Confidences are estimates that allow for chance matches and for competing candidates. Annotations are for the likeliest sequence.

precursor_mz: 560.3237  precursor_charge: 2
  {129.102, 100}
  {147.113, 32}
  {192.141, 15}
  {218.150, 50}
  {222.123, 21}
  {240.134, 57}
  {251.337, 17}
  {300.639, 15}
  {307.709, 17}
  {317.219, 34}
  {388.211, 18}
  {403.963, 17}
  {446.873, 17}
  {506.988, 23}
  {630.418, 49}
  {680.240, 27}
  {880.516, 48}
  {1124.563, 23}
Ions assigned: 147.113 y1 | 218.150 y2 | 317.219 y3 | 630.418 y6 | 880.516 y8 | 240.134 b2 | 129.102 y1-H2O | 222.123 b2-H2O
Putative IDs: {"[-17.0265]-QKSYTLVVAK": "almost certain, 99%"}
Chemical formula: C52H86N12O15 | Calculated mass: 1118.6336 Da | Precursor mass error: -0.6 ppm | Bonds covered: 5 of 9 | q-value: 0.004 | Protein: Band 4.1-like protein 2 (EPB41L2, O43491) | Residues: 85-94 | Measured neutral mass: 1118.633 Da | Stretches of unproven order: Q1-K2, S3-Y4, T5-V7

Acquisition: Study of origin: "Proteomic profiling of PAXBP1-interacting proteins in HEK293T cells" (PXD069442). The sample comes from Homo sapiens. Sample conditions: strain: HEK293T; material: cells; extract: in-gel tryptic digest of gel slices. Proteolysis: trypsin. The fragmentation method was HCD, and the measurements were made on Orbitrap Fusion.